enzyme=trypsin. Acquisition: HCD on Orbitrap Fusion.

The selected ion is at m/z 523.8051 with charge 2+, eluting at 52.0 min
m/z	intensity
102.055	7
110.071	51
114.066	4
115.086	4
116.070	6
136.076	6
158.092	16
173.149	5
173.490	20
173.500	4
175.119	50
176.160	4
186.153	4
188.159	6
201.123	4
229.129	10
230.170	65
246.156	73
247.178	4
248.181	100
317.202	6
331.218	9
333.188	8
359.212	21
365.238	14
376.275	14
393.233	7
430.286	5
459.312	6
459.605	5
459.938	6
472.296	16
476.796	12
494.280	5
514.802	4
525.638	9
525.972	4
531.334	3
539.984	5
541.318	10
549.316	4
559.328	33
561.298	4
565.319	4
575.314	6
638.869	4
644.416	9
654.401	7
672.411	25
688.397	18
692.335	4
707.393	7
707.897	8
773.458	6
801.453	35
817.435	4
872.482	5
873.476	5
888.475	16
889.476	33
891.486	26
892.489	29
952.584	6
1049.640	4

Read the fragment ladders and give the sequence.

Precursor record: m/z 523.8051 | charge 2+ | neutral mass 1045.596 Da.

In the y series, reading runs from the C-terminus and begins at water plus a proton (19.018):
y1 175.119: +156.101 = R
y2 246.156: +71.037 = A
y(n) 575.314: +329.158 = a gap (residues unknown)
y(n) 688.397: +113.083 = L/I
Beyond the last y ion, up to the whole peptide (MH+): 358.21 = E with the terminal +229.16

Stepping through the b ions from the N-terminus, beginning from a proton (1.007):
b1 359.212: +358.205 = E with the terminal +229.16
b2 472.296: +113.084 = L/I
b3 559.328: +87.032 = S
b4 672.411: +113.083 = L/I
b5 801.453: +129.042 = E
Last b -> MH+ - H2O (whole peptide): 227.14 = perhaps A + R, or L/I + N, or Q + V (order unknown)

The peptide [TMT6plex]-ELSLEAR is the match, with a theoretical mass of 1045.597 Da. The steps do not tell L from I, so the letters chosen there are not shown by the ladders.

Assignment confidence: good
Ions assigned: 246.156 y2 | 230.170 cleaved tag | 175.119 y1 | 801.453 b5 | 559.328 b3 | 672.411 b4 | 359.212 b1 | 688.397 y6 | 158.092 y1-NH3 | 472.296 b2 | 229.129 y2-NH3 | 541.318 b3-H2O | 331.218 a1 | 644.416 a4 | 654.401 b4-H2O | 102.055 immonium E | 575.314 y5 | 773.458 a5 | 514.802 precursor-H2O 2+ | 531.334 a3